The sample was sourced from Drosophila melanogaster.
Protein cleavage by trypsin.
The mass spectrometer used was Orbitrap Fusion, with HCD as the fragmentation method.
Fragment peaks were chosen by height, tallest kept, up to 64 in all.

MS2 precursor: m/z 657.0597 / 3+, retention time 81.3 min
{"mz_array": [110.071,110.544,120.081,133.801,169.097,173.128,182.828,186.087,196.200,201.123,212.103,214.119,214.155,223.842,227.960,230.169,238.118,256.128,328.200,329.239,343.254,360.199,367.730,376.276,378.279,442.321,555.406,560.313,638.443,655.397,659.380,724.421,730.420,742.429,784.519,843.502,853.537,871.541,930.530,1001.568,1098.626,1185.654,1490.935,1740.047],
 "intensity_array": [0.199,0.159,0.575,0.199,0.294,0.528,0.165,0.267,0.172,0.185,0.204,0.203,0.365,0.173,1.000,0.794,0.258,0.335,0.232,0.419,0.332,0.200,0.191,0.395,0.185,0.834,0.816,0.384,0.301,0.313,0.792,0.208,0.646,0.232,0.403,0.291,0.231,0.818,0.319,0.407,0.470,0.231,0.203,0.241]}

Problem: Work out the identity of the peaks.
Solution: 360.199 y3 +GQR, 560.313 y5 +SL, 659.380 y6 +V, 730.420 y7 +A, 843.502 y8 +L, 930.530 y9 +S, 1001.568 y10 +A, 1098.626 y11 +P, 1185.654 y12 +S, 343.254 b1 +[TMT6plex]-I, 442.321 b2 +V, 555.406 b3 +L, 784.519 b5 +TQ, 871.541 b6 +S, 638.443 b4-H2O, 853.537 b6-H2O, 169.097 int. PA, 173.128 int. SL-CO, 186.087 int. GQ, 201.123 int. SL, 238.118 int. SPA-H2O, 256.128 int. SPA, 230.169 cleaved tag

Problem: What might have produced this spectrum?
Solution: [TMT6plex]-IVLTQSPASLAVSLGQR
Chance of being right: 99%